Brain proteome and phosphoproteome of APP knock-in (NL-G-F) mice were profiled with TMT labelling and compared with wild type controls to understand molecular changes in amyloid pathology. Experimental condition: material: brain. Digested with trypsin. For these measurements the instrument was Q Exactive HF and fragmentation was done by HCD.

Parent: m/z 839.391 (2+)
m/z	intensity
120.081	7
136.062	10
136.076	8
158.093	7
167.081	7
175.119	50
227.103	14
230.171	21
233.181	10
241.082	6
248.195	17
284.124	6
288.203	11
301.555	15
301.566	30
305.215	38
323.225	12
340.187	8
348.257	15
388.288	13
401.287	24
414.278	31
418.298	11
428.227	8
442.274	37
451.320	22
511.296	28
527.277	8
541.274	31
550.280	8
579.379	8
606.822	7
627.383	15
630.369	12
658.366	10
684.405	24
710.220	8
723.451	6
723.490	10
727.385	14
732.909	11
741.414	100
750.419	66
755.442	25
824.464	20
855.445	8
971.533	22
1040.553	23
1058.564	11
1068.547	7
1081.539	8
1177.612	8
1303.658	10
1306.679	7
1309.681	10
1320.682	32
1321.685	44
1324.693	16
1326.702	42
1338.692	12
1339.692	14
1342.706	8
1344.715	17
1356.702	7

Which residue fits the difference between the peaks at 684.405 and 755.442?
The peaks are 71.037 apart, matching alanine (A) with residue mass 71.037.

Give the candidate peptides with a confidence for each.
[TMTpro]-HS[Phospho]FS[Phospho]AGPELLR [0.99]

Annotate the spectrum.
immonium F 120.081, y1-NH3 158.093, y1 175.119, int. GPE 284.124, y2 288.203, intact tag 305.215, int. PEL 340.187, y3 401.287, a1 414.278, b1 442.274, b2-H3PO4 511.296, y5 627.383, b3-H3PO4 658.366, y6 684.405, y7 755.442, y8-H3PO4 824.464, y9-H3PO4 971.533

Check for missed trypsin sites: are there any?
No site was missed.

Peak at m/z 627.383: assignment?
Peak at m/z 627.383, assigned y5: the last 5 residues (PELLR), charge 1+.